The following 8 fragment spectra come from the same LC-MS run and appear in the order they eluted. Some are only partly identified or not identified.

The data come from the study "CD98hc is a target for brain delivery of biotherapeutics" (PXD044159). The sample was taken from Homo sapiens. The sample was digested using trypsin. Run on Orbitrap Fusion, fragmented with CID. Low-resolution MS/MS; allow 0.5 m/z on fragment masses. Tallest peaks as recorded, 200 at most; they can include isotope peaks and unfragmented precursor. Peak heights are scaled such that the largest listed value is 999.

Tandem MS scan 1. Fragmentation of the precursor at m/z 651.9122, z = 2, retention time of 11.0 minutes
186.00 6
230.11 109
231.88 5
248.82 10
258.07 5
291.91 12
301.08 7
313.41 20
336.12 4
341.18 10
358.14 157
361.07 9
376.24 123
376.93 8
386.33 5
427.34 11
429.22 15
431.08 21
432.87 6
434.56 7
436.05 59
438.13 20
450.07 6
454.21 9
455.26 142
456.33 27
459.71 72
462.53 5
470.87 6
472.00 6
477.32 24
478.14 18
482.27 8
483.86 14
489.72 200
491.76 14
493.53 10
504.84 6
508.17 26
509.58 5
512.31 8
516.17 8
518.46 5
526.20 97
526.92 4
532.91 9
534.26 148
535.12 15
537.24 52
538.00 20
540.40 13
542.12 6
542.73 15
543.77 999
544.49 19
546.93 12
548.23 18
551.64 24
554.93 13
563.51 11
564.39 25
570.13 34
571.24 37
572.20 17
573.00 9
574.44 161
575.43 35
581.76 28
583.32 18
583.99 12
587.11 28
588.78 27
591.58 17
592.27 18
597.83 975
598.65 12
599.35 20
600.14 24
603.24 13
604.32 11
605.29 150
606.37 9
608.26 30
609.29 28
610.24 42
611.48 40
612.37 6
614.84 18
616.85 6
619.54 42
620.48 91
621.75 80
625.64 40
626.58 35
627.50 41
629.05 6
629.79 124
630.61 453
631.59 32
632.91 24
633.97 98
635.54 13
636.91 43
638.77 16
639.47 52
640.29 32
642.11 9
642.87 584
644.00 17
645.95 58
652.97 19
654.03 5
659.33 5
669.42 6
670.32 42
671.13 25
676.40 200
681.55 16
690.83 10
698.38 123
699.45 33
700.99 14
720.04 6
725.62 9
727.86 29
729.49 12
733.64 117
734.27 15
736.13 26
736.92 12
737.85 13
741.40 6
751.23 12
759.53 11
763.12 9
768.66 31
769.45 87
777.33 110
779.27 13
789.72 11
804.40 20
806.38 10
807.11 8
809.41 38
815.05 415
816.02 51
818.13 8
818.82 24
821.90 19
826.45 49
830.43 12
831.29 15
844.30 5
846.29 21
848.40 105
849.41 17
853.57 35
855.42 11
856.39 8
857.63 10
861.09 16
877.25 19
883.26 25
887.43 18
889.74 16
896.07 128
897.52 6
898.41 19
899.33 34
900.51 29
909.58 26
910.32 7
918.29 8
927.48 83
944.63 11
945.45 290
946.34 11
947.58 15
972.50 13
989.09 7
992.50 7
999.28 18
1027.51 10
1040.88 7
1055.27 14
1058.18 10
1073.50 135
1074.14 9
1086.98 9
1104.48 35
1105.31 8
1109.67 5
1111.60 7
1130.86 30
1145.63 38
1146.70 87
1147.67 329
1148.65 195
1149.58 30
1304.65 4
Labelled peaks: y1 +K[TMT6plex] = 376.24, y2 +T = 477.32, y3 +G = 534.26, y4 +A = 605.29, y5 +A = 676.40, y6 +T = 777.33, y7 +A = 848.40, y8 +P = 945.45, b2 +K[TMT6plex]P = 455.26, b3 +A = 526.20, b5 +TA = 698.38, b6 +A = 769.45, b7 +G = 826.45, b8 +T = 927.48, y1-H2O = 358.14, b2-NH3 = 438.13, b4-NH3 = 610.24, b7-NH3 = 809.41, a4 = 599.35, a5 = 670.32, p-H2O++ = 642.87, b2 13C = 456.33, y3 13C = 535.12, y4 13C = 606.37, b5 13C = 699.45, y7 13C = 849.41, y8 13C = 946.34
Top hit: K[TMT6plex]PATAAGTK[TMT6plex] 0.98

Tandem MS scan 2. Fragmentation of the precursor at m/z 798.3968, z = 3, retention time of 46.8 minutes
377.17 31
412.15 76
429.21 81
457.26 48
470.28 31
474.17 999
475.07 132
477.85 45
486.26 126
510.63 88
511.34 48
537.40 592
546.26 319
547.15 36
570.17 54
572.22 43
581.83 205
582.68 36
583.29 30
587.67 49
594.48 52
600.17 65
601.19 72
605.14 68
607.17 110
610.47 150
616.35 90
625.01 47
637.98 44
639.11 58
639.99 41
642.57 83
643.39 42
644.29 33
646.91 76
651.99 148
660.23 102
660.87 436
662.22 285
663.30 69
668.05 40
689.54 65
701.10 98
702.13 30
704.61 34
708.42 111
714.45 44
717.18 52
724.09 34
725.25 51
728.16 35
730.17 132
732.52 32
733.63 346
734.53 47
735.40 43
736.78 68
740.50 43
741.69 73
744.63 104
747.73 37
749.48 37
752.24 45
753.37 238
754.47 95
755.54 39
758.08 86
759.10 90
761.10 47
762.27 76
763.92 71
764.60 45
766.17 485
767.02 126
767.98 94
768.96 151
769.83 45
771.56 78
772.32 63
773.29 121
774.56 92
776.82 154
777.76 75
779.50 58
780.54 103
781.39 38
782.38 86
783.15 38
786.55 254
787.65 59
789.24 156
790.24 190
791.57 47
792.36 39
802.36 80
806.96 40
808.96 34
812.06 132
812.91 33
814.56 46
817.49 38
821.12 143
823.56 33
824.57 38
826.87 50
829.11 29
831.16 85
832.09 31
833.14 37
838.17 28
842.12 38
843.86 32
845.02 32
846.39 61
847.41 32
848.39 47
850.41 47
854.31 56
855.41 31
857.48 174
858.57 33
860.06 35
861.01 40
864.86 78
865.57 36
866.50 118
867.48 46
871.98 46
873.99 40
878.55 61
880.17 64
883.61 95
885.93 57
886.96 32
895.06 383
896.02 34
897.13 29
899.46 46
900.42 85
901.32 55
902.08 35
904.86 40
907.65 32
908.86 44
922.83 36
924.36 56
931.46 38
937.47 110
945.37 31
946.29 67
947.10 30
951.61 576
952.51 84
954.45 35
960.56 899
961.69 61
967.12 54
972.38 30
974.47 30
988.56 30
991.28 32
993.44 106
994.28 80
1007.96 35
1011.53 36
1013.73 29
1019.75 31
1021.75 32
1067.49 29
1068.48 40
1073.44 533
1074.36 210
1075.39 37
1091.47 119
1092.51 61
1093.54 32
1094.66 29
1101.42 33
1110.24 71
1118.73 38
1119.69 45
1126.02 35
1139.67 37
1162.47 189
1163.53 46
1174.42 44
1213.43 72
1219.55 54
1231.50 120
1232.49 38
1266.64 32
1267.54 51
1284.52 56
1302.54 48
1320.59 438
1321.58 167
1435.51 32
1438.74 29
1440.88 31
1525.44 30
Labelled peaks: y4 = 474.17, y5 +M = 605.14, y6 +G = 662.22, y7 +Q = 790.24, y10 +P[Oxidation]GL = 1073.44, y10++ = 537.40, y11 +T = 1174.42, y12 +G = 1231.50, y12++ = 616.35, y13 +A = 1302.54, y17++ = 821.12, b3 +[TMT6plex]-GAA = 429.21, b4 +G = 486.26, b5 +P = 583.29, b7 +P[Oxidation]G = 753.37, b8 +P = 850.41, b11 +P[Oxidation]GA = 1091.47, b11++ = 546.26, b12 +A = 1162.47, b12++ = 581.83, b13 +G = 1219.55, b13++ = 610.47, b14 +T = 1320.59, b14++ = 660.87, b17++ +P[Oxidation]GL = 802.36, b18++ +Q = 866.50, b19++ +G = 895.06, b20++ +M = 960.56, y7-NH3 = 773.29, b15-H2O++ = 708.42, b18-H2O++ = 857.48, b20-H2O++ = 951.61, y13++ or b14-H2O++ = 651.99, y4 13C = 475.07, y6 13C = 663.30, b7 13C = 754.47, y10 13C = 1074.36, b11 13C = 1092.51, b12 13C = 1163.53, y12 13C = 1232.49, b14 13C = 1321.58
Top hit: [TMT6plex]-GAAGPP[Oxidation]GPP[Oxidation]GAAGTP[Oxidation]GLQGMP[Oxidation]GER 0.65

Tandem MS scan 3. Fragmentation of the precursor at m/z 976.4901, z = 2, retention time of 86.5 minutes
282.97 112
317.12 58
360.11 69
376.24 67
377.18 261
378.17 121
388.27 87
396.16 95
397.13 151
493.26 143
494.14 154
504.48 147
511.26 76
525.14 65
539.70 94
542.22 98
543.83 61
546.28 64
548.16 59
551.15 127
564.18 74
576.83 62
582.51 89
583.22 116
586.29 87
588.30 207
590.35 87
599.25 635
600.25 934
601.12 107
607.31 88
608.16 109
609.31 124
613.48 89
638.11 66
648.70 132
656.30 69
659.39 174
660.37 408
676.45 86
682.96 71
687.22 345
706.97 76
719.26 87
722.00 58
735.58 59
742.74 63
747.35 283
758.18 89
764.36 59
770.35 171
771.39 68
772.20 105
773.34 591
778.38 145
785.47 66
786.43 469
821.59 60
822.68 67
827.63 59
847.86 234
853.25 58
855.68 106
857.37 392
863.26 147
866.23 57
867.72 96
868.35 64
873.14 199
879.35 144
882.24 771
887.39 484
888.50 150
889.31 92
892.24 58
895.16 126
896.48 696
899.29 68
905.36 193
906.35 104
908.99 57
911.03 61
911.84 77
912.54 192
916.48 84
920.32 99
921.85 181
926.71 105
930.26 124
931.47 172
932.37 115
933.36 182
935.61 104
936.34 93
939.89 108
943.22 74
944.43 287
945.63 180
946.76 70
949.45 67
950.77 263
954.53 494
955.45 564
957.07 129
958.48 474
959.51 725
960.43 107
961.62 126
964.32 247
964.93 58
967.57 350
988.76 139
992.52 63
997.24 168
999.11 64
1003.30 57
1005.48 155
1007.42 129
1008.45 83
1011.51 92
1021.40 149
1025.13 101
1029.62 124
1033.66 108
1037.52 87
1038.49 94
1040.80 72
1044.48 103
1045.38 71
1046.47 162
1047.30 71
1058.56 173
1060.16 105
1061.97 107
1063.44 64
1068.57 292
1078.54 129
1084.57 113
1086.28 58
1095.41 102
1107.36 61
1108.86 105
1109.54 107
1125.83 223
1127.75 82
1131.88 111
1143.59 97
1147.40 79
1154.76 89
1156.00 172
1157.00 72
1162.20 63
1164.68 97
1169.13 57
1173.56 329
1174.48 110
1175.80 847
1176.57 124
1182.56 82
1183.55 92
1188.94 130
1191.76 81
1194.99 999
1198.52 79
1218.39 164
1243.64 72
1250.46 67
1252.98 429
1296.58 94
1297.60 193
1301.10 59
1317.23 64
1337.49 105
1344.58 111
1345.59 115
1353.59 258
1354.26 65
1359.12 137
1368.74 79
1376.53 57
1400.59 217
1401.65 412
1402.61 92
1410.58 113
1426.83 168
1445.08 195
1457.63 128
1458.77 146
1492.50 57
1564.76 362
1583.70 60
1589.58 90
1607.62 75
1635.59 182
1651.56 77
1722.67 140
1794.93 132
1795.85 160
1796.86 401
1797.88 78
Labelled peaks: nothing assigned
Top hit: none found

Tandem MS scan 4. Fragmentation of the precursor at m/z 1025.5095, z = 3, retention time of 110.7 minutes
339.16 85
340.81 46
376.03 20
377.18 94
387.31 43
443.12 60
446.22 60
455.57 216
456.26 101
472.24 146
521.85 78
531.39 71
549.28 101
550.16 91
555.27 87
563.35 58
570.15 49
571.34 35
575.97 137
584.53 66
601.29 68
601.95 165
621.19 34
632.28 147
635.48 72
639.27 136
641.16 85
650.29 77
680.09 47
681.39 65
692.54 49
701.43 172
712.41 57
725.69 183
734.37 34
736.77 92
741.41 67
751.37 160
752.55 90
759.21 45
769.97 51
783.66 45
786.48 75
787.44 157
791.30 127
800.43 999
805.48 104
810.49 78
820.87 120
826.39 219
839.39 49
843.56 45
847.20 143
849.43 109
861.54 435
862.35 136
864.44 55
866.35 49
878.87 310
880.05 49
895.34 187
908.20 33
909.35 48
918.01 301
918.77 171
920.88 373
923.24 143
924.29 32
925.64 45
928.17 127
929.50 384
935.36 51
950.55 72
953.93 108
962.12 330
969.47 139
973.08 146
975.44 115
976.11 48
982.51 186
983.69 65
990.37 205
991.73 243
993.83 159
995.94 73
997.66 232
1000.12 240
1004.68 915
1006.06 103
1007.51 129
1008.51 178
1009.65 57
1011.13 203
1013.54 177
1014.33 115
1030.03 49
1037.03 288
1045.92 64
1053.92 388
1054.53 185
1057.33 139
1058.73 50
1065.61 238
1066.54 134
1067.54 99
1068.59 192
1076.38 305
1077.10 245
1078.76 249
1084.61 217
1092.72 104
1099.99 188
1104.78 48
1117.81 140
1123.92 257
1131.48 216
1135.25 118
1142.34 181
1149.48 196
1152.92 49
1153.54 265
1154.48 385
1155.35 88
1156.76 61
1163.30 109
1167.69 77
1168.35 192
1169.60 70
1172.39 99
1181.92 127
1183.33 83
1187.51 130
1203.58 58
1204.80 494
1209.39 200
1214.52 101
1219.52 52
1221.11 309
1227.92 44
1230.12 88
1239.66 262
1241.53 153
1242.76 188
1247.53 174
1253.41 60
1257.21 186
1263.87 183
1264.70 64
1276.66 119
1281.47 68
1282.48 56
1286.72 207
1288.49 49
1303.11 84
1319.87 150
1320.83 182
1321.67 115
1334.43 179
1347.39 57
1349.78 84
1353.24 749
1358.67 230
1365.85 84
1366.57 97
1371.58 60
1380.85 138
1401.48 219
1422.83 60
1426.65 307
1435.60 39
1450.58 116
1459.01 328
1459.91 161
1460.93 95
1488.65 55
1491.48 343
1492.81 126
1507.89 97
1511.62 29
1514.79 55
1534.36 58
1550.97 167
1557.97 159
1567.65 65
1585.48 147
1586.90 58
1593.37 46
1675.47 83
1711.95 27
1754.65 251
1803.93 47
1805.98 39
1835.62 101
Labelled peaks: y4 = 751.37, y5 +D = 866.35, y9 = 1168.35, y10 +A = 1239.66, y17++ = 1004.68, y19++ +NF = 1135.25, b2 +[TMT6plex]-EI = 472.24, b3 +Y = 635.48, b4 +G = 692.54, b5 +I = 805.48, b8 +NFS = 1153.54, b13++ = 861.54, b14++ +I = 918.01, b18++ = 1076.38, b19++ +G = 1104.78, y4-NH3 = 734.37, y5-NH3 = 849.43, b5-H2O = 787.44, y4 13C = 752.55
Top hit: [TMT6plex]-EIYGINFSPNGYHIATGSGDNTC[Carbamidomethyl]K[TMT6plex] as its M+1 isotope 0.75 or [TMT6plex]-EIYGINFSPN[Deamidated]GYHIATGSGDNTC[Carbamidomethyl]K[TMT6plex] 0.10

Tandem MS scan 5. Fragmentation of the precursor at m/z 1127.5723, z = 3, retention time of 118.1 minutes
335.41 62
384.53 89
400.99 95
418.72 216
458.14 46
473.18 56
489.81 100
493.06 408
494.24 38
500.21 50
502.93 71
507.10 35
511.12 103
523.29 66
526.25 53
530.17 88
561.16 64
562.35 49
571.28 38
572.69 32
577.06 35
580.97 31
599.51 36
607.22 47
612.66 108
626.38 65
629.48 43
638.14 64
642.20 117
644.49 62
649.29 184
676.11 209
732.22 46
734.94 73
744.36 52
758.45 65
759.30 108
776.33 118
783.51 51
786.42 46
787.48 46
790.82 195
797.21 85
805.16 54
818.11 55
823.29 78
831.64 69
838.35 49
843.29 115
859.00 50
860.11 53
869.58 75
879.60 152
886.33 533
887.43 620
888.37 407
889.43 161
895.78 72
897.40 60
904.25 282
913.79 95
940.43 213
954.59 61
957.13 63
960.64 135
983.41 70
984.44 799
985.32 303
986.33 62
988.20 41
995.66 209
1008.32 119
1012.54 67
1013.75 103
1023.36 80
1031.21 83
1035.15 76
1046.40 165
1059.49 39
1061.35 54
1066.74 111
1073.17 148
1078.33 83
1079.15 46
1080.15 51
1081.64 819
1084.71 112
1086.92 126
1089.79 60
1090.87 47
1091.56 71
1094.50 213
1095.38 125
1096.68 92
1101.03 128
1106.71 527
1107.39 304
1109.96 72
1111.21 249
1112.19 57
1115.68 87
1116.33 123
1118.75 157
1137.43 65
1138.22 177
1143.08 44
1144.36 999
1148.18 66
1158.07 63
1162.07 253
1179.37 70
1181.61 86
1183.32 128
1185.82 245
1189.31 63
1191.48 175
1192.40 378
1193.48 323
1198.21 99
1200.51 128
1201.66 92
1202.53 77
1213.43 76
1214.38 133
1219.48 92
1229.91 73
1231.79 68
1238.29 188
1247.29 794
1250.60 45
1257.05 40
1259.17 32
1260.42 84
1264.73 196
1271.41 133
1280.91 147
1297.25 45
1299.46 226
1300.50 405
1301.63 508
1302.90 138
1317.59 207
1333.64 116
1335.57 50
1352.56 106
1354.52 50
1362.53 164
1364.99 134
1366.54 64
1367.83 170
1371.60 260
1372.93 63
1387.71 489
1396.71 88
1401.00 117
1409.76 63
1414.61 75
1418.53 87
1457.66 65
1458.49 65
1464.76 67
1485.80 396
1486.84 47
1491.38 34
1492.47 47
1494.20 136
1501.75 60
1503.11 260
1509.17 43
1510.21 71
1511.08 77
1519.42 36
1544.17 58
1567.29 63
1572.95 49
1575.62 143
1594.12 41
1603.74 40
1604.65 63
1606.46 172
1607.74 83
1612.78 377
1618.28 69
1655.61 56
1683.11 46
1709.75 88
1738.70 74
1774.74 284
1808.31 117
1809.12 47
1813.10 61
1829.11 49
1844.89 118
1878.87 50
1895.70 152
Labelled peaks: y3 +SWK[TMT6plex] = 649.29, y4 +H = 786.42, y9 = 1300.50, y10 +A = 1371.60, y14++ = 904.25, y16++ +AS = 983.41, b2 +[TMT6plex]-DL = 458.14, b3 +L = 571.28, b5 +ST = 759.30, b9 = 1200.51, b10 +T = 1301.63, b11 +L = 1414.61, b12 +A = 1485.80, b15 +SSD = 1774.74, b26++ = 1503.11, y7-H2O = 1094.50, y18-H2O++ = 1081.64, y5 or b6 = 887.43, y6 or b7 = 984.44, y21++ or b22++ = 1247.29, y7-H2O 13C = 1095.38, b9 13C = 1201.66, b12 13C = 1486.84
Top hit: [TMT6plex]-DLLSTQPSETLASSDSFASTQPTHSWK[TMT6plex] as its M+1 isotope 0.85

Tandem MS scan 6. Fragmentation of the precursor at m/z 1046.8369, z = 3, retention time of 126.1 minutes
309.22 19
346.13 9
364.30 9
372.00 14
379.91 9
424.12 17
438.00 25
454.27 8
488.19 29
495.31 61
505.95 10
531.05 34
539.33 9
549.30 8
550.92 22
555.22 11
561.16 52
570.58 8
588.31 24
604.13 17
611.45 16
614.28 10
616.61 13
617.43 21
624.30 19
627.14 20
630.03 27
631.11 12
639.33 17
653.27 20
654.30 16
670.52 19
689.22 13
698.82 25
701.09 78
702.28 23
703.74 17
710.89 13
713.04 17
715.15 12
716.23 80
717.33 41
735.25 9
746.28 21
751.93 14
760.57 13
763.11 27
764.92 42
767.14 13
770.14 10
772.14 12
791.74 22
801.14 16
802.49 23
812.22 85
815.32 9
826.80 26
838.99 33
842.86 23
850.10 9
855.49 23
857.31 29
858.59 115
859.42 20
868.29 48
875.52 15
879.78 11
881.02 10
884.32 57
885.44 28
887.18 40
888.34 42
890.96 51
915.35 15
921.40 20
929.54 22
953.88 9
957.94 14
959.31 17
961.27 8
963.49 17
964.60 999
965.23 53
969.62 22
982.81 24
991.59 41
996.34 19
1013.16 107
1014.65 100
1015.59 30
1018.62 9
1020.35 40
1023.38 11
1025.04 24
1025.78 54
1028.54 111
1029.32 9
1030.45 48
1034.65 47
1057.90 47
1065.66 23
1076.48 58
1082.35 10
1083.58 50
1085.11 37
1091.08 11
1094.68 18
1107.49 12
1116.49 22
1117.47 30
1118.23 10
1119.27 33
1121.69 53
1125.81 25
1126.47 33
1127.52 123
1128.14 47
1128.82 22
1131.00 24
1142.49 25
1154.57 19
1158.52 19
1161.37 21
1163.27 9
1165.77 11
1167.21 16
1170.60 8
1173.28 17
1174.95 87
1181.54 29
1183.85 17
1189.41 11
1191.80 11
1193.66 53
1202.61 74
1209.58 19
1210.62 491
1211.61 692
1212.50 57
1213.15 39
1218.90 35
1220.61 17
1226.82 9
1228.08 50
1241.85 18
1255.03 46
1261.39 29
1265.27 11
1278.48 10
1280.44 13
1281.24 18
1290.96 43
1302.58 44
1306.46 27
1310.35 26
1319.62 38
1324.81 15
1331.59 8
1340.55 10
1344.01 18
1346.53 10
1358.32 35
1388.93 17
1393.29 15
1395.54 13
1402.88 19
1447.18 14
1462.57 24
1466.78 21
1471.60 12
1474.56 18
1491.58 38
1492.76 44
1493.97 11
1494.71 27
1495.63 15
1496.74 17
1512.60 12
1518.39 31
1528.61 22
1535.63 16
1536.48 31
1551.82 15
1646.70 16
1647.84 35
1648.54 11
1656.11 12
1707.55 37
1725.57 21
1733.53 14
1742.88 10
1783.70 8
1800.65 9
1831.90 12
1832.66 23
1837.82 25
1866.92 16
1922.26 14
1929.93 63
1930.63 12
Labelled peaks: y9 = 1116.49, y12 +PDY = 1491.58, y14++ +GQ = 838.99, y17++ +PPG = 964.60, y19++ +GA = 1028.54, y21++ +PT = 1127.52, b9 = 1083.58, b16 = 1647.84, b25++ = 1319.62, y15-H2O++ = 858.59, b11-H2O = 1193.66, b23-H2O++ = 1210.62, b11 or y23++ = 1211.61
Top hit: [TMT6plex]-MGQ[Deamidated]AVPAPTGAPPGGQPDYSAAWAEYYR 0.20 or [TMT6plex]-MGQAVPAPTGAPPGGQPDYSAAWAEYYR as its M+1 isotope 0.15

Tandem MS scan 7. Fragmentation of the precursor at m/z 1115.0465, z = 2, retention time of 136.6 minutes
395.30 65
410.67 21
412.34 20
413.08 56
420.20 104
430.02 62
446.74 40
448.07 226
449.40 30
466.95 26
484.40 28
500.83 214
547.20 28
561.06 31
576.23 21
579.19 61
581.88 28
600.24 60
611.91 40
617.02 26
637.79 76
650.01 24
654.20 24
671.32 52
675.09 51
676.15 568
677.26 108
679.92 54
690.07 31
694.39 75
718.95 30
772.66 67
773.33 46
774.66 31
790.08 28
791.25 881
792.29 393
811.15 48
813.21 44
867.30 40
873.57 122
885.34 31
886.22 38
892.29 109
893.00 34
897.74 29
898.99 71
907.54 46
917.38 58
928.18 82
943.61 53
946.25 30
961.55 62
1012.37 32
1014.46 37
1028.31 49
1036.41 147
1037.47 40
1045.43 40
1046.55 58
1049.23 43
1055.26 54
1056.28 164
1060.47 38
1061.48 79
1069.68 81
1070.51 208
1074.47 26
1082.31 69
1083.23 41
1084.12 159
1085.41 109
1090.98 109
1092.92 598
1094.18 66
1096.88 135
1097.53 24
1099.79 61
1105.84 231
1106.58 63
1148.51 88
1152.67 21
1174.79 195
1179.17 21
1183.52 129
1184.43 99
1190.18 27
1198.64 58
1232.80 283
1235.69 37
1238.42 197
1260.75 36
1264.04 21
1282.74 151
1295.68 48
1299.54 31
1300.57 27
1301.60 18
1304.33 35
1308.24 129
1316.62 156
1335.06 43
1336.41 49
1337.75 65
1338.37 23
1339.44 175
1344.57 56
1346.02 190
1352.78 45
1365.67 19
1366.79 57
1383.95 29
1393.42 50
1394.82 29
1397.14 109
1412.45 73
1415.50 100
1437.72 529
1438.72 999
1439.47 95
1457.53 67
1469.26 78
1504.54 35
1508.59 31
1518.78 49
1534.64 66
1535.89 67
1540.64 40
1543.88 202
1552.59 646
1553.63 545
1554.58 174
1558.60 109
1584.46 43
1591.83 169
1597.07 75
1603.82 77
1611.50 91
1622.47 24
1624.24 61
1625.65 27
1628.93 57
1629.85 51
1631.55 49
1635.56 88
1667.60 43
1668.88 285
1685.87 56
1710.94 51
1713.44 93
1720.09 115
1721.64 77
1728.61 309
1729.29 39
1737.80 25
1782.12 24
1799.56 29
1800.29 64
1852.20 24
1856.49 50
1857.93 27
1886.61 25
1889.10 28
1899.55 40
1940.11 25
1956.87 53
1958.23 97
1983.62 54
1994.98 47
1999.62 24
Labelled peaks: y6 = 600.24, y7 +A = 671.32, y9 +LT = 885.34, y10 +C[Carbamidomethyl] = 1045.43, y13 +TYQ[Deamidated] = 1438.72, y14 +D = 1553.63, y15 +D = 1668.88, b2 +[TMT6plex]-SM = 448.07, b3 +I = 561.06, b4 +D = 676.15, b5 +D = 791.25, b6 +T = 892.29, b7 +Y = 1055.26, b9 +Q[Deamidated]C[Carbamidomethyl] = 1344.57, b10 +L = 1457.53, b11 +T = 1558.60, b13 +AV = 1728.61, y4-NH3 = 413.08, y7-NH3 = 654.20, y9-H2O = 867.30, b5-H2O = 773.33, b11-H2O = 1540.64, b12-H2O = 1611.50, a2 = 420.20, p-H2O++ = 1105.84, b4 13C = 677.26, b5 13C = 792.29, y14 13C = 1554.58
Top hit: [TMT6plex]-SMIDDTYQ[Deamidated]C[Carbamidomethyl]LTAVAGTPR 0.80

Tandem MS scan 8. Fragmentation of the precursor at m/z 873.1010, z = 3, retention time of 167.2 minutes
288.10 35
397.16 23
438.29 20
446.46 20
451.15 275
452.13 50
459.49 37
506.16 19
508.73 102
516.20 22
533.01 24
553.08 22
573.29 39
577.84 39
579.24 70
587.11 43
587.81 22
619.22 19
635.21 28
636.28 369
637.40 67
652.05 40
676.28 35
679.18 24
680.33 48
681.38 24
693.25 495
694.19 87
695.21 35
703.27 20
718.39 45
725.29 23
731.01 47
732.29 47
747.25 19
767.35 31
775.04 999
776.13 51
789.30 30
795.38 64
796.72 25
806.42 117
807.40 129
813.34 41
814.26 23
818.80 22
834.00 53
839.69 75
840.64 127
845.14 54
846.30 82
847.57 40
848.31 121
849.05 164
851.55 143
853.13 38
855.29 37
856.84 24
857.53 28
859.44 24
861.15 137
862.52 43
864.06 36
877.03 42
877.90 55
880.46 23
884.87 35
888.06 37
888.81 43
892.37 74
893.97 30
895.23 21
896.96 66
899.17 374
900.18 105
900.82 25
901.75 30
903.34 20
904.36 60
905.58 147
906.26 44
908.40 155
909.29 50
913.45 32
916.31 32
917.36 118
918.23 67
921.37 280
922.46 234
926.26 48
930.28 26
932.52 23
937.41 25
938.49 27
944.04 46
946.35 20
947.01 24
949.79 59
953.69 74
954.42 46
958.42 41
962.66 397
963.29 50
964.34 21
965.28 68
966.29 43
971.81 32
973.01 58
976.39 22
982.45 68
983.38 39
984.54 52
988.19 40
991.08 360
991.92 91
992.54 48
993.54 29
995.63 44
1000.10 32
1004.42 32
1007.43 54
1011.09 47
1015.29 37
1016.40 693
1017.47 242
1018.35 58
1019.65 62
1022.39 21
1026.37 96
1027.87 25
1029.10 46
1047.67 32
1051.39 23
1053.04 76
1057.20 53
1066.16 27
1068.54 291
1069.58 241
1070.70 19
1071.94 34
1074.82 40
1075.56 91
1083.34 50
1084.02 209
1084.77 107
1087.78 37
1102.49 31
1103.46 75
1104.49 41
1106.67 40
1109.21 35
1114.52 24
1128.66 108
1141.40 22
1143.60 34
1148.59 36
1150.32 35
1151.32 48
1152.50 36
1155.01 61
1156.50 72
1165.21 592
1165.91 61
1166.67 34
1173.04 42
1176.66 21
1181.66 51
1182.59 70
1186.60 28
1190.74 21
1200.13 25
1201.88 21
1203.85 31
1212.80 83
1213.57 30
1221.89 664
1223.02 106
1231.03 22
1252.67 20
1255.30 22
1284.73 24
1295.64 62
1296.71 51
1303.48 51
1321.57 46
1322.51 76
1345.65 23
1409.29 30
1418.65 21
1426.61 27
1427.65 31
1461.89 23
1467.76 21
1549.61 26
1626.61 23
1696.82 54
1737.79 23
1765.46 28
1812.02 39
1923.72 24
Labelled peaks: y2 +LR = 288.10, y3 +Y = 451.15, y4 +Q = 579.24, y5 +G = 636.28, y6 +G = 693.25, y7 +L = 806.42, y8 +D = 921.37, y9 +F = 1068.54, y11 +NL = 1295.64, y12 +M = 1426.61, y18++ = 1007.43, b3 +[TMT6plex]-AQS = 516.20, b6 +SQD = 846.30, b7 +A = 917.36, b8 +V = 1016.40, b8++ = 508.73, b9 +S = 1103.46, b11 +SM = 1321.57, b13++ +NL = 775.04, b14++ +F = 848.31, b16++ +DL = 962.66, b17++ +G = 991.08, b19++ +GQ = 1084.02, b20++ +Y = 1165.21, b21++ +L = 1221.89, y8-H2O = 903.34, y3 13C = 452.13, y5 13C = 637.40, y6 13C = 694.19, b7 13C = 918.23, b8 13C = 1017.47, y9 13C = 1069.58, b9 13C = 1104.49, y11 13C = 1296.71, y12 13C = 1427.65
Top hit: [TMT6plex]-AQSSQDAVSSMNLFDLGGQYLR as its M+1 isotope 0.75 or [TMT6plex]-AQSSQDAVSSMNLFDLGGQ[Deamidated]YLR 0.10